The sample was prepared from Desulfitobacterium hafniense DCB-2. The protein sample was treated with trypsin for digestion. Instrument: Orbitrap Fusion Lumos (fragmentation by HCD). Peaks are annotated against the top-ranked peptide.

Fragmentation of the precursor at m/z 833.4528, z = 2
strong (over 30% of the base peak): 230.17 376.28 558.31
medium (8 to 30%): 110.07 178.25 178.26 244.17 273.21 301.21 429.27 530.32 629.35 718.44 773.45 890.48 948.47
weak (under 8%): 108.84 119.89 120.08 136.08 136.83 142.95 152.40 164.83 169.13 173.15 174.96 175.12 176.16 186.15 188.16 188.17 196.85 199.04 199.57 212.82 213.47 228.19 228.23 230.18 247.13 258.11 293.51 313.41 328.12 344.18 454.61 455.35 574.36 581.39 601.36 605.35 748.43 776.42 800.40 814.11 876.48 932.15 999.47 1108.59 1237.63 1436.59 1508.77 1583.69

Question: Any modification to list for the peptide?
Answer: Yes, this peptide carries a TMT 6/10/11-plex tag on the N-terminus and a TMT 6/10/11-plex tag on K11.

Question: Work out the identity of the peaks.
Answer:
  376.28 y1
  605.35 y3
  718.44 y4
  890.48 y6
  1108.59 y8
  1237.63 y9
  301.21 b1
  429.27 b2
  558.31 b3
  629.35 b4
  776.42 b5
  948.47 b7
  273.21 a1
  530.32 a3
  601.36 a4
  748.43 a5
  120.08 imm F
  230.17 cleaved tag

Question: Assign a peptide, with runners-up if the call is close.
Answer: (tmt)-AQEAFGDLNDK(tmt)
How sure: almost certain, 99%
Alternative assignments: -

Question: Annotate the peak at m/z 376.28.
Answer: That peak, m/z 376.28, is y1: the last residue (K), charge 1+.

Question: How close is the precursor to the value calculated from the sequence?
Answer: Error in ppm: +8.1 (calculated m/z 833.4460).